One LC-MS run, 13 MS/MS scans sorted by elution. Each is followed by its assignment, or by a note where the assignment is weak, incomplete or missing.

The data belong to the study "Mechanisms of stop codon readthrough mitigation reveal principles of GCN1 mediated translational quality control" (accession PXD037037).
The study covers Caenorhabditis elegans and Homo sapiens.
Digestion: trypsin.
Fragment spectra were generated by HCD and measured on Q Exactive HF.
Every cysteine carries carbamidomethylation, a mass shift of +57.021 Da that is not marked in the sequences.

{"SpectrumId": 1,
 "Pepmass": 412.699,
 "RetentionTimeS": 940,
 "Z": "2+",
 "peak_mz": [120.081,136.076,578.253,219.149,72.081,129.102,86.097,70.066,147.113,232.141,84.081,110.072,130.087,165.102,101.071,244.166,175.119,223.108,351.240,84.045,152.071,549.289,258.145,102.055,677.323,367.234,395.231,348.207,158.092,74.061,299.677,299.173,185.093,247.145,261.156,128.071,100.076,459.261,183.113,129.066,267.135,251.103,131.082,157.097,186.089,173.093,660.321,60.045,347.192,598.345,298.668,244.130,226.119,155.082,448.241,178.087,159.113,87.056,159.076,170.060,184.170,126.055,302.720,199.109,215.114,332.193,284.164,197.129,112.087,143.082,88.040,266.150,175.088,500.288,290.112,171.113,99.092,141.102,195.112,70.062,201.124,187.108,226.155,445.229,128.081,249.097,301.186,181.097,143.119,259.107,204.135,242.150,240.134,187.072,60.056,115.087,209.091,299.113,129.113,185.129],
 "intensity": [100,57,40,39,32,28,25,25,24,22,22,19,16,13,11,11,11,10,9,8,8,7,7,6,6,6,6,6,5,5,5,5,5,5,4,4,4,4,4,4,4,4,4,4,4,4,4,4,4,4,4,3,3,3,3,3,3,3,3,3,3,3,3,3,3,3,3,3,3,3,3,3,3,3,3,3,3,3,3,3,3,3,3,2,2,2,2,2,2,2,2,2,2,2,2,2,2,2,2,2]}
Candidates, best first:
1) FVGSSDGR 40%
Fragment annotation: 60.05 immonium S, 72.08 immonium V, 88.04 immonium D, 112.09 immonium R-NH3, 120.08 immonium F, 129.11 immonium R, 158.09 y1-NH3, 175.12 y1, 209.09 y4-NH3++, 215.11 y2-NH3, 219.15 a2, 226.12 int(VGS-H2O), 232.14 y2, 244.13 int(VGS), 247.15 b2, 578.25 y6, 677.32 y7

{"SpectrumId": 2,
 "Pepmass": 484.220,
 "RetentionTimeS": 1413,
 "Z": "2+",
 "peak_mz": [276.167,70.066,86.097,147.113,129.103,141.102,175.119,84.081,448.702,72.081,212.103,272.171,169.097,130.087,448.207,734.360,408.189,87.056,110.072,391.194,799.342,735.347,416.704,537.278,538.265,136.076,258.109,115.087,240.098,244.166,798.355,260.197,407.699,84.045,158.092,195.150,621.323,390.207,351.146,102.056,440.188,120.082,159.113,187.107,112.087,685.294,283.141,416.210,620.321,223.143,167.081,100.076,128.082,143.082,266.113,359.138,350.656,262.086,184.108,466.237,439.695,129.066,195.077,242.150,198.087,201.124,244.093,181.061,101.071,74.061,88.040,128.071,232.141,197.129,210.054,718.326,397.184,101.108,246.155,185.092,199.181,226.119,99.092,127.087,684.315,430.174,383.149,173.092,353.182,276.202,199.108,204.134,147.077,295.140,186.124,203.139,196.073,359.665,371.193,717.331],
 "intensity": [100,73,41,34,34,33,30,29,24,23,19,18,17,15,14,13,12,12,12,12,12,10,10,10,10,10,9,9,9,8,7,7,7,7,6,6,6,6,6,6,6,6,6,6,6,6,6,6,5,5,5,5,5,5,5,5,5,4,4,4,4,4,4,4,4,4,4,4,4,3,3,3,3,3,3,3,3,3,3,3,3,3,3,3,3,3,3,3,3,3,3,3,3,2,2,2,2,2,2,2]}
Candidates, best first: unidentified
A peptide near this m/z would explain some peaks: APNM[+15.9949]FNTR, charge 2, m/z 483.73; its peaks: 169.10 b2, 175.12 y1, 276.17 y2, 283.14 b3, 390.21 y3, 430.17 b4, 537.28 y4, 684.32 y5, 798.36 y6

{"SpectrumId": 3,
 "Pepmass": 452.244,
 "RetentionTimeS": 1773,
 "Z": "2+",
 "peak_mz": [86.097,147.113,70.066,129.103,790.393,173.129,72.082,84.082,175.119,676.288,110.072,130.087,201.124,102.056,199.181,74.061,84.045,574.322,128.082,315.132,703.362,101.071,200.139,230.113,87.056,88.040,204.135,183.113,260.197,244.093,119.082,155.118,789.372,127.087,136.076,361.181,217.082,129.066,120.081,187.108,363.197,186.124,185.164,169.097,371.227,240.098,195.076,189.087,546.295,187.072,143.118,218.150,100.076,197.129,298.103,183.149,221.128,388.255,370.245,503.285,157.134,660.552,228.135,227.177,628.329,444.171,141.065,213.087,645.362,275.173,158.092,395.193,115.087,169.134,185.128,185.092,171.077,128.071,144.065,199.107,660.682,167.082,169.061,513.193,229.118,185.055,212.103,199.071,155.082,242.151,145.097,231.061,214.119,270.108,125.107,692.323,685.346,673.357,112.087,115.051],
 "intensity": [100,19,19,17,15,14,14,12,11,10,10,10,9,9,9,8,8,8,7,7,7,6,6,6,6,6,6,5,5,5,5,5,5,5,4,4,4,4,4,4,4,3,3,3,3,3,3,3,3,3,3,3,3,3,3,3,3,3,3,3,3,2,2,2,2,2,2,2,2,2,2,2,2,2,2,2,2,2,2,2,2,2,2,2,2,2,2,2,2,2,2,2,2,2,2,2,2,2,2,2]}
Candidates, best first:
1) LSEADQIK 99%
Formula: C38H66N10O15
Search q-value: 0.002
Protein's organism: Caenorhabditis elegans
Residues whose order the peaks leave open: none
Fragment annotation: 84.05 immonium E-H2O, 84.08 immonium K-NH3, 86.10 immonium L/I, 88.04 immonium D, 101.07 immonium Q, 102.06 immonium E, 129.10 y1-H2O, 130.09 y1-NH3, 147.11 y1, 173.13 a2, 183.11 b2-H2O, 201.12 b2, 260.20 y2, 315.13 int(ADQ), 370.25 y3-H2O, 371.23 y3-NH3, 388.26 y3, 444.17 int(EADQ), 503.29 y4, 574.32 y5, 685.35 y6-H2O, 703.36 y6, 790.39 y7

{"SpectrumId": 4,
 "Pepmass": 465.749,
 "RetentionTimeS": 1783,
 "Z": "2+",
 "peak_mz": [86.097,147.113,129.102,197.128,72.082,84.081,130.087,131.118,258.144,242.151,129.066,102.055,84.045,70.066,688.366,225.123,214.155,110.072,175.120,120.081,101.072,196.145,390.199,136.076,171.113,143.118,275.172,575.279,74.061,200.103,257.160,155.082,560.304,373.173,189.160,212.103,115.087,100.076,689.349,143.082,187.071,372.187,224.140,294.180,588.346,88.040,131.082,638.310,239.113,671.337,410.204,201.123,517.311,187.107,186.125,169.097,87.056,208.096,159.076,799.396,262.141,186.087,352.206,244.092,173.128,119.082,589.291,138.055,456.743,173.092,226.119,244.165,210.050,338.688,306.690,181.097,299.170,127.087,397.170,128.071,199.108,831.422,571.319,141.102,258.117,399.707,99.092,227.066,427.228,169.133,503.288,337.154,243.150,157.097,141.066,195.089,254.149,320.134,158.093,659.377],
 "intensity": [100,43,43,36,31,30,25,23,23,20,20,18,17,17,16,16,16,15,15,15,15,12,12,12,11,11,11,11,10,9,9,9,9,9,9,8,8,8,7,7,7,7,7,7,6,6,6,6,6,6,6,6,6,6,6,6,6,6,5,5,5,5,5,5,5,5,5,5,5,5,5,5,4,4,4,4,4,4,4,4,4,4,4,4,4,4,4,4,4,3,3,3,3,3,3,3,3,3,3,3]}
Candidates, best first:
1) QIEGIDQK 98%
Formula: C39H67N11O15
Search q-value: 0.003
Protein's organism: Caenorhabditis elegans
Residues whose order the peaks leave open: Q1-I2
Fragment annotation: 84.05 immonium E-H2O, 84.08 immonium K-NH3, 86.10 immonium L/I, 88.04 immonium D, 101.07 a1, 102.06 immonium E, 129.10 y1-H2O, 130.09 y1-NH3, 147.11 y1, 214.16 a2, 224.14 b2-H2O, 225.12 b2-NH3, 242.15 b2, 257.16 y2-H2O, 258.14 y2-NH3, 275.17 y2, 372.19 y3-H2O, 373.17 y3-NH3, 390.20 y3, 410.20 b4-H2O, 456.74 prec-H2O++, 503.29 y4, 560.30 y5, 638.31 b6-H2O, 671.34 y6-H2O, 689.35 y6

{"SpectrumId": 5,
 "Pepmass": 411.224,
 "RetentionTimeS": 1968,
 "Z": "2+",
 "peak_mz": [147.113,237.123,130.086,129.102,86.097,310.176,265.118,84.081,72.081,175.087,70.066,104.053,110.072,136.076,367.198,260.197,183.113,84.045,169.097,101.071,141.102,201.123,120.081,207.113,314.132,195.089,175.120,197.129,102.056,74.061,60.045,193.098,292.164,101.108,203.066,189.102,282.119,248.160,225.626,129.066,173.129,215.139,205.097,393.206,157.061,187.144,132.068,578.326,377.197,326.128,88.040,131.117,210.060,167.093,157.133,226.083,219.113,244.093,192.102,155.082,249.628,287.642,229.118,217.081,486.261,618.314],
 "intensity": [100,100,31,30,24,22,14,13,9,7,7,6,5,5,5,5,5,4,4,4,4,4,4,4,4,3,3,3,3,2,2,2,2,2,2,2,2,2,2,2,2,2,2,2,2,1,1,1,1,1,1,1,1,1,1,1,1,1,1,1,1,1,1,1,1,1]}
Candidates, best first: no peptide assigned

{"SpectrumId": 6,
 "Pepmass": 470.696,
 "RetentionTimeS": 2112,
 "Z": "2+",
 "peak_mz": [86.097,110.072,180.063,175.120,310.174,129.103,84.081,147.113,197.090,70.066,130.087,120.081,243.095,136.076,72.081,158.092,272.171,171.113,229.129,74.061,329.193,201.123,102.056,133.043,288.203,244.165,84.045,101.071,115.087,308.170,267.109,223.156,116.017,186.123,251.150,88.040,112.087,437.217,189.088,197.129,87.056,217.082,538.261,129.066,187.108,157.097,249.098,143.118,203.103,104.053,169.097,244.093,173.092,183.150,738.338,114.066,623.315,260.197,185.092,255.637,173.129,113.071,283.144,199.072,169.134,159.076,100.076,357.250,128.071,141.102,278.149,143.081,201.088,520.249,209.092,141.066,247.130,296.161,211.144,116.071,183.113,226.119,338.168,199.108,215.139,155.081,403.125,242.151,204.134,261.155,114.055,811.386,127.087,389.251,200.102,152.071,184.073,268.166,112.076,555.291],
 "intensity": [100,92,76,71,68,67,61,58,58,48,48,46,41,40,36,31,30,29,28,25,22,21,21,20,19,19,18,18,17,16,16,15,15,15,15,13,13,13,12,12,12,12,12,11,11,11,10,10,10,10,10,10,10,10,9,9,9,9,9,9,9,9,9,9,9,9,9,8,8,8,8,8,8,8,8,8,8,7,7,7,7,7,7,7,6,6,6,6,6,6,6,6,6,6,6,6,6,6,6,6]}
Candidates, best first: no confident match

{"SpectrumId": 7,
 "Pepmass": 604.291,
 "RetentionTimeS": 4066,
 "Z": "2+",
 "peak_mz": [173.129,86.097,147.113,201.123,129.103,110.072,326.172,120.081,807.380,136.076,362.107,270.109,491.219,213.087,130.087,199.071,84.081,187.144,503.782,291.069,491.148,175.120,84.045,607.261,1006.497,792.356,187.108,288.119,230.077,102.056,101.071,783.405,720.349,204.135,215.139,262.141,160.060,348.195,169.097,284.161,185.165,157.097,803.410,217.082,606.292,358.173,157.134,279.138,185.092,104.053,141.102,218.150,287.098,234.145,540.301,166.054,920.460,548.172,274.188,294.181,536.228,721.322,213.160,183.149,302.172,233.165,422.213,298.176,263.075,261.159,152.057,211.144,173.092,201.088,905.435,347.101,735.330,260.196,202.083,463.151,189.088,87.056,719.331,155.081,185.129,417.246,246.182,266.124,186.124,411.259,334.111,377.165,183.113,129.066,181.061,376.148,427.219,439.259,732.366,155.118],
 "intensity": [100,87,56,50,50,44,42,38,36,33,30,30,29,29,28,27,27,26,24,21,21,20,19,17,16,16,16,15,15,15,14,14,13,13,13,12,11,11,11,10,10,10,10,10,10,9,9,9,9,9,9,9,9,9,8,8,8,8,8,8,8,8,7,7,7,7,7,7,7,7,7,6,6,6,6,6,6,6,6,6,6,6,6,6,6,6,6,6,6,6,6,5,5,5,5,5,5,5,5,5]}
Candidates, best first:
1) DTALSLACSGGR 95%
Formula: C47H82N16O19S
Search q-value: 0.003
Protein's organism: Caenorhabditis elegans
Residues whose order the peaks leave open: D1-T2, C8-G11
Fragment annotation: 86.10 immonium L/I, 175.12 y1, 189.09 a2, 199.07 b2-H2O, 217.08 b2, 270.11 b3-H2O, 288.12 b3, 536.23 y5, 607.26 y6, 720.35 y7, 807.38 y8, 920.46 y9

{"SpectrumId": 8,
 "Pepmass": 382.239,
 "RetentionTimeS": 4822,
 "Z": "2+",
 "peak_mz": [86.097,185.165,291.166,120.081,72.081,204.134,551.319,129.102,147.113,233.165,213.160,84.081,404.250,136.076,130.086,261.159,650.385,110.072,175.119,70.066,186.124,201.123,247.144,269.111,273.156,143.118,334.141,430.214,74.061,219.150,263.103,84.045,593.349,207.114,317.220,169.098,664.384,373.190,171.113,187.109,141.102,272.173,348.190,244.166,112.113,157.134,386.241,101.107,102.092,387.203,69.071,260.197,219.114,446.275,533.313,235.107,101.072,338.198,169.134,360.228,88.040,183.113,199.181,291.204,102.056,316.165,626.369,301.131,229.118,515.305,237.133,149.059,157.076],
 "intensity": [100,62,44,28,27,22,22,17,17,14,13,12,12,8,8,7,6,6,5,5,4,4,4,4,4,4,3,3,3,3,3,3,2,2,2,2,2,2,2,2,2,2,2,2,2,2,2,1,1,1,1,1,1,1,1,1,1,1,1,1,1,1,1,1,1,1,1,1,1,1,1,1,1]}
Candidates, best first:
1) LVFLSGK 95%
Formula: C37H62N8O9
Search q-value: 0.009
Protein's organism: Caenorhabditis elegans
Residues whose order the peaks leave open: none
Fragment annotation: 72.08 immonium V, 84.08 immonium K-NH3, 86.10 immonium L/I, 101.11 immonium K, 120.08 immonium F, 129.10 y1-H2O, 130.09 y1-NH3, 147.11 y1, 183.11 int(LS-H2O), 185.17 a2, 186.12 y2-H2O, 187.11 y2-NH3, 201.12 int(LS), 204.13 y2, 213.16 b2, 219.15 int(VF-CO), 233.17 int(FL-CO), 247.14 int(VF), 261.16 int(FL), 273.16 y3-H2O, 291.17 y3, 348.19 int(FLS), 360.23 b3, 386.24 y4-H2O, 404.25 y4, 533.31 y5-H2O, 551.32 y5, 650.39 y6

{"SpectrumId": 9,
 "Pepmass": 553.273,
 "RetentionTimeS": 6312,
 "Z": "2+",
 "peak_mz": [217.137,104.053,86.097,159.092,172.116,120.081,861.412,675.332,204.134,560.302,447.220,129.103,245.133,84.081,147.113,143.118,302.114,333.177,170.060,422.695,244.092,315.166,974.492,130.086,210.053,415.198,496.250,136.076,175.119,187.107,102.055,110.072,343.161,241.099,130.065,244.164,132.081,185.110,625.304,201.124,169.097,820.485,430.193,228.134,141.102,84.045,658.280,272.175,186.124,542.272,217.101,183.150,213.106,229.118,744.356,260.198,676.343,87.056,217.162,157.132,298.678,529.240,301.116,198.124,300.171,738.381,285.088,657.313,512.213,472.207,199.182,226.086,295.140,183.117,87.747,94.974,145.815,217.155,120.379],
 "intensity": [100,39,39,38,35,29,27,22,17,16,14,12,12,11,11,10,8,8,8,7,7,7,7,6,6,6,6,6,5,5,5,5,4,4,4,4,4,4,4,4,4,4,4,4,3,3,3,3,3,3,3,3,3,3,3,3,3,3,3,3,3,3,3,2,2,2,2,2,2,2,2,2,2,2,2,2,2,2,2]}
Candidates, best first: unknown

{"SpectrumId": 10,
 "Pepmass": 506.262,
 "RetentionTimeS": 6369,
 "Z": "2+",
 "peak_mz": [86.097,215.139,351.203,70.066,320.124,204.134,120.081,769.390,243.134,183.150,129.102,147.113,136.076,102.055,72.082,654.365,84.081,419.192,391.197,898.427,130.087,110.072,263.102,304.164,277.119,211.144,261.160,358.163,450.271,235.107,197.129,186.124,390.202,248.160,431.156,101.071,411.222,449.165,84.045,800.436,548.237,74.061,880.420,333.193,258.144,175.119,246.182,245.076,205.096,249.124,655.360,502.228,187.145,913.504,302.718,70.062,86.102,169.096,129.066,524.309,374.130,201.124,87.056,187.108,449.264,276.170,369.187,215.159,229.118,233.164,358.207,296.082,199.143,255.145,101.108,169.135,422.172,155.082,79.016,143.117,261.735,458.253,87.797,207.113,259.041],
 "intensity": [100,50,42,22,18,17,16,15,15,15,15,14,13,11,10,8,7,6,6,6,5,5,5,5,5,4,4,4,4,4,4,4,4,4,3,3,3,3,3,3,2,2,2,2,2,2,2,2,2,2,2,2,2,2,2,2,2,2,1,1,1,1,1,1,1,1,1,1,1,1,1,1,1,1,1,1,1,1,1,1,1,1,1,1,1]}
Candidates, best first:
1) LEDFGVFGK 98%
Formula: C48H70N10O14
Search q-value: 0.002
Protein's organism: Caenorhabditis elegans
Residues whose order the peaks leave open: F4-G5
Fragment annotation: 72.08 immonium V, 84.05 immonium E-H2O, 84.08 immonium K-NH3, 86.10 immonium L/I, 101.11 immonium K, 102.06 immonium E, 120.08 immonium F, 129.10 y1-H2O, 130.09 y1-NH3, 147.11 y1, 186.12 y2-H2O, 187.11 y2-NH3, 204.13 y2, 205.10 int(FG), 215.14 a2, 235.11 int(DF-CO), 243.13 b2, 245.08 int(ED), 263.10 int(DF), 304.16 int(FGV), 320.12 int(DFG), 333.19 y3-H2O, 351.20 y3, 358.16 b3, 419.19 int(DFGV), 449.17 int(EDFG), 450.27 y4, 654.37 y6, 769.39 y7, 880.42 y8-H2O, 898.43 y8

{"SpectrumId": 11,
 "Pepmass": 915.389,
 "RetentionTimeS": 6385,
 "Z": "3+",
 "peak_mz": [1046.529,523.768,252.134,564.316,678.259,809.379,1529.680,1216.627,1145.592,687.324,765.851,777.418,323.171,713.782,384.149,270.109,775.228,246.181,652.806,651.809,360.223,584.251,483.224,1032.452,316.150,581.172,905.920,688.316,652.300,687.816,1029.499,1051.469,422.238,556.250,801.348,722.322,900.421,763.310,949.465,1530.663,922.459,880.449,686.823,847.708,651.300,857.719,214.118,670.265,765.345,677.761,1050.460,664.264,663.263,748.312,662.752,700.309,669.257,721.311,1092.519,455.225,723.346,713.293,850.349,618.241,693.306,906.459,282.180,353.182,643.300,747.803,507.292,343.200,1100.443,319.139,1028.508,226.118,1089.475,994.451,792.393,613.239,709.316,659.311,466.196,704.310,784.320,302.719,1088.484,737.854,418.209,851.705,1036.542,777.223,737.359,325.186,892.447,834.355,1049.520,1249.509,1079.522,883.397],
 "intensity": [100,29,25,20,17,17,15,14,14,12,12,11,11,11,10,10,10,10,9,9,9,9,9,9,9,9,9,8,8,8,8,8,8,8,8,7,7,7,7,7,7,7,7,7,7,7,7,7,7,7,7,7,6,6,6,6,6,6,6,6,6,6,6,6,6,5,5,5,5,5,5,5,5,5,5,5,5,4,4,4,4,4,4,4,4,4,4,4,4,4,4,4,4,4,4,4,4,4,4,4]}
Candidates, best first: no peptide assigned

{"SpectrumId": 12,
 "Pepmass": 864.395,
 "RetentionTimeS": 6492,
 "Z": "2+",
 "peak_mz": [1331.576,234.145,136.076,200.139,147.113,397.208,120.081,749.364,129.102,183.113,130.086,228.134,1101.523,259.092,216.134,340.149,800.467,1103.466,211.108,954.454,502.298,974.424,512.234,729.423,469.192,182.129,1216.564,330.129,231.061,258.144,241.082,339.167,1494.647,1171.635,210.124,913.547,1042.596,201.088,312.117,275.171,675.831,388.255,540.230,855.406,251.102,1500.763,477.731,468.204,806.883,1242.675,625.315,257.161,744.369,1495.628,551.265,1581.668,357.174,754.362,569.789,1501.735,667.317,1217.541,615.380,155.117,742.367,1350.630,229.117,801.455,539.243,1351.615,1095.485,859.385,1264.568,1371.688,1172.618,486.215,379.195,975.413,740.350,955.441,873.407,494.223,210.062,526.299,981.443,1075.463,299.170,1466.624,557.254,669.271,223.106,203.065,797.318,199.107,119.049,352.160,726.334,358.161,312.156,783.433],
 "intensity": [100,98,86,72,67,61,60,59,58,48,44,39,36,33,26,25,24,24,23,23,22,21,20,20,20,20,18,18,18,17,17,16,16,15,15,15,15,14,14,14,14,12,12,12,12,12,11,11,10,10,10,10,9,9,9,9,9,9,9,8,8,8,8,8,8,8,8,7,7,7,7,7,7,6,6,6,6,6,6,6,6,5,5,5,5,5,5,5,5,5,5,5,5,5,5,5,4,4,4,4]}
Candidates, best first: no confident match
A peptide near this m/z would explain some peaks: QVEEAEELANLNLQK, charge 2, m/z 864.45; its peaks: 147.11 y1, 228.13 b2, 275.17 y2, 357.17 b3, 388.26 y3, 502.30 y4, 557.25 b5, 615.38 y5, 729.42 y6, 800.47 y7, 913.55 y8, 1042.60 y9, 1171.64 y10, 1242.68 y11, 1500.76 y13

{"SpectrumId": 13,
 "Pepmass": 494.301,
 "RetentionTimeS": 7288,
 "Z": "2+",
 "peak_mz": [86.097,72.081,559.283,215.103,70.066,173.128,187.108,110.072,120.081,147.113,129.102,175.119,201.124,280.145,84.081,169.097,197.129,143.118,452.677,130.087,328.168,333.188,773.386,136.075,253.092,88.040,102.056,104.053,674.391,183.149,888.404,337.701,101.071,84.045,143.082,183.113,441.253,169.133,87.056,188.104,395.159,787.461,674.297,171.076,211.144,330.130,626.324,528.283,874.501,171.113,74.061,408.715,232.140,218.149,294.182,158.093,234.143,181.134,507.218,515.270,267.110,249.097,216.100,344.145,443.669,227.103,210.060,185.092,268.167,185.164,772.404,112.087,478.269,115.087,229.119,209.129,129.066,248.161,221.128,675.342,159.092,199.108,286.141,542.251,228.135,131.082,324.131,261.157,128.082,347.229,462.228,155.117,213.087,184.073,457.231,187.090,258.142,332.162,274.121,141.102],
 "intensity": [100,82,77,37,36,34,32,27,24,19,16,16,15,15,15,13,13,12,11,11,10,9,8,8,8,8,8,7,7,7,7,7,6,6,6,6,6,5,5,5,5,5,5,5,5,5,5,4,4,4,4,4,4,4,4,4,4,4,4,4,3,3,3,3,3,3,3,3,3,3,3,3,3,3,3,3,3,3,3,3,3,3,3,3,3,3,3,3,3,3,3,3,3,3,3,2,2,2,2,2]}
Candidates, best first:
1) LSLPVMISK 90%
Formula: C45H82N10O12S
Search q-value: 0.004
Protein's organism: Caenorhabditis elegans
Residues whose order the peaks leave open: P4-V5
Fragment annotation: 70.07 immonium P, 72.08 immonium V, 84.08 immonium K-NH3, 86.10 immonium L/I, 104.05 immonium M, 129.10 y1-H2O, 130.09 y1-NH3, 147.11 y1, 173.13 a2, 183.11 b2-H2O, 201.12 b2, 234.14 y2, 328.17 int(PVM), 332.16 int(MIS), 337.70 y6++, 347.23 y3, 441.25 int(LPVM), 478.27 y4, 528.28 int(PVMIS), 674.39 y6, 874.50 y8